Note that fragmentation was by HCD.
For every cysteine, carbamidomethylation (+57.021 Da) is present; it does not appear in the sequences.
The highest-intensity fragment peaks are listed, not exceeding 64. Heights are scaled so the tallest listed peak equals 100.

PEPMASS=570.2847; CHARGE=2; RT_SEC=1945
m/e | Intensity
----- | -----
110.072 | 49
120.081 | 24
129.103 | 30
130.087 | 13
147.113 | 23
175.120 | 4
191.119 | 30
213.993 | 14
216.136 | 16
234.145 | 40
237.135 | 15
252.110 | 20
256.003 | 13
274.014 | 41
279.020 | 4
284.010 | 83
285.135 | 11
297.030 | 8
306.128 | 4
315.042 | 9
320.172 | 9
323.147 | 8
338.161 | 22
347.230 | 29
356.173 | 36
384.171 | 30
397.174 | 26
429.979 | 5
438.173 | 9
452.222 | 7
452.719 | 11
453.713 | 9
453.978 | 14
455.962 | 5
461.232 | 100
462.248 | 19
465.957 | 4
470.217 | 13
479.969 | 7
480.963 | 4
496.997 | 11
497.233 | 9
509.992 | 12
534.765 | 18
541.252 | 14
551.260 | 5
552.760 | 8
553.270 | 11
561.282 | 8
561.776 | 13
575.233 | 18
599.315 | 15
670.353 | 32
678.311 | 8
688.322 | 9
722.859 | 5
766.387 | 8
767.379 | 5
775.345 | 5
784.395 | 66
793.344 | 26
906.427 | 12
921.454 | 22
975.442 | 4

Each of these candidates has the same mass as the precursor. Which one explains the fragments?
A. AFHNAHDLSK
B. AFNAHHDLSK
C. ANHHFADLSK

A. The number of matched b and y ions is 18 for A, 15 for B and 12 for C.

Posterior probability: 0.99
Peaks accounted for: 110.072 imm. H; 120.081 imm. F; 129.103 y1-H2O; 130.087 y1-NH3; 147.113 y1; 191.119 a2; 216.136 y2-H2O; 234.145 y2; 252.110 HN internal; 285.135 FH internal; 323.147 HNA internal; 338.161 b3-H2O; 347.230 y3; 356.173 b3; 397.174 b7^2; 438.173 NAHD internal; 452.222 y8-H2O^2; 452.719 y8-NH3^2; 453.713 b8^2; 461.232 y8^2; 470.217 b4; 497.233 b9^2; 534.765 y9^2; 541.252 b5; 561.282 prec-H2O^2; 561.776 prec-NH3^2; 599.315 y5; 670.353 y6; 678.311 b6; 766.387 y7-H2O; 767.379 y7-NH3; 784.395 y7; 793.344 b7; 906.427 b8; 921.454 y8; 975.442 b9-H2O